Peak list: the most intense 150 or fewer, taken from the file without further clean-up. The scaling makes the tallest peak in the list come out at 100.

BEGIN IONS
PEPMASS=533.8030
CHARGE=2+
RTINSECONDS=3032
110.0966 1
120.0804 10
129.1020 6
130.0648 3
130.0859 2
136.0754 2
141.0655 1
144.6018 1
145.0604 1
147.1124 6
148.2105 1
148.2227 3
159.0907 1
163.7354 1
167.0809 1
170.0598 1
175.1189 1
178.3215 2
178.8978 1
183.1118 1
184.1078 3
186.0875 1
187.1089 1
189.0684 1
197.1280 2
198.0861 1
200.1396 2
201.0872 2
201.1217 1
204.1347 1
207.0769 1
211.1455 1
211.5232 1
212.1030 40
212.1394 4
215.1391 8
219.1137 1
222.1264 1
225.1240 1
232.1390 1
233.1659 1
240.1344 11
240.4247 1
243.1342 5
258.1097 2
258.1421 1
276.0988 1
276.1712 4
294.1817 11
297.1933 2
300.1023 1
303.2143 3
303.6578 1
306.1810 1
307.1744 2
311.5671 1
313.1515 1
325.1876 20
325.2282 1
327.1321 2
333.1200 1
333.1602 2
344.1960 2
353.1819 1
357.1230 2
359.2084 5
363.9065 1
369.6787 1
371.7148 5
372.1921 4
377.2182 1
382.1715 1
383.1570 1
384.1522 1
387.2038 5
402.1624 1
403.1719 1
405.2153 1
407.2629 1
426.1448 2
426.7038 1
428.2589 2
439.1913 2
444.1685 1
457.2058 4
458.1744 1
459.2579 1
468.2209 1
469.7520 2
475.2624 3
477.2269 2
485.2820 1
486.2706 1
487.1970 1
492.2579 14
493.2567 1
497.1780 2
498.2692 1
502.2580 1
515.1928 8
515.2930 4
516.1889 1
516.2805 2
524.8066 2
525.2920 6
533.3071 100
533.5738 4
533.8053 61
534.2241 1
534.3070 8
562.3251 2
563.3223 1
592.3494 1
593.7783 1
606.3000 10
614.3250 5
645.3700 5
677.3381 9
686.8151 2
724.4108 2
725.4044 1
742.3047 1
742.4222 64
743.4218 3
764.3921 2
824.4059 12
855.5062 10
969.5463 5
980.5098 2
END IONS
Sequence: PNLPGLGDRK
How sure: confident, 99%
Modifications: none
Chemical formula: C46H79N15O14
Monoisotopic mass: 1065.5931 Da
Precursor error: -1.5 ppm
Cleavages seen: 7 of 9
Peptide ends: one end was not made by the enzyme
Stretches of unproven order: G5-L6, G7-D8
Explained peaks: y1-H2O+ at 129.1020 | y1-NH3+ at 130.0859 | y1+ at 147.1124 | a2+ at 184.1078 | int(LP) at 211.1455 | b2+ at 212.1030 | a3+ at 297.1933 | y2+ at 303.2143 | b3-H2O+ at 307.1744 | b3+ at 325.1876 | y7++ at 371.7148 | b4-NH3+ at 405.2153 | y8++ at 428.2589 | y4+ at 475.2624 | y9++ at 485.2820 | parent-NH3++ at 525.2920 | parent++ at 533.8053 | parent++ 13C at 534.3070 | b6+ at 592.3494 | y6+ at 645.3700 | y7-H2O+ at 724.4108 | y7+ at 742.4222 | y7+ 13C at 743.4218 | b8+ at 764.3921 | y8+ at 855.5062 | y9+ at 969.5463

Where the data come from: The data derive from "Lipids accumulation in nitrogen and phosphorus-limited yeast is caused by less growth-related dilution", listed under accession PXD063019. Species listed for the study: Yarrowia lipolytica and Rhodotorula toruloides. Sample conditions: strain: IFO0880; material: cells; method: label-free data-dependent acquisition, Orbitrap Fusion Lumos. Digestion was done with trypsin. The technique used to fragment the peptides was HCD.